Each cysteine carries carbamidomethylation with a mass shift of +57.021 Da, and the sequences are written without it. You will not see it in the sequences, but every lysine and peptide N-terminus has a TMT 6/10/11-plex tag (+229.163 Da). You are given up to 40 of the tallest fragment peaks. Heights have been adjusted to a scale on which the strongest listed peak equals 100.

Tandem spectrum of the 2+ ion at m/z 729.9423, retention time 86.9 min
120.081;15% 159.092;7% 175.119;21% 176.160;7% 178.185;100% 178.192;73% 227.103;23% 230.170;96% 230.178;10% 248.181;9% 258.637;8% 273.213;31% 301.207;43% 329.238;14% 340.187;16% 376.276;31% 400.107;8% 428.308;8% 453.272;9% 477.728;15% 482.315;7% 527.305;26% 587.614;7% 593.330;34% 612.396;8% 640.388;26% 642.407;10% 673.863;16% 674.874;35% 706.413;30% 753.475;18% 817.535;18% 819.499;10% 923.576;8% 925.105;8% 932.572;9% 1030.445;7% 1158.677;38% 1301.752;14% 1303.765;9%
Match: APEILLGCK
Match confidence: high
Close rivals: -
Modified residues: only the fixed ones | Formula: C60[13C]8H117N13[15N]2O17S | Theoretical neutral mass: 1457.8682 Da | Explained intensity: 48% | Bond coverage: 7 of 8 | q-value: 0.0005 | Measured neutral mass: 1457.870 Da
Peak annotations: 230.170 -> cleaved tag, 273.213 -> a1, 301.207 -> b1, 340.187 -> PEI internal, 376.276 -> y1, 453.272 -> PEIL internal, 527.305 -> b3, 593.330 -> y3, 612.396 -> a4, 640.388 -> b4, 706.413 -> y4, 753.475 -> b5, 819.499 -> y5, 923.576 -> b7, 1158.677 -> y8

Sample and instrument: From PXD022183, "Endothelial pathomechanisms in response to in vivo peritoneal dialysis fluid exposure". Sample organism: Homo sapiens. Proteins were subjected to digestion with trypsin. The instrument was Q Exactive, and the fragmentation method was HCD.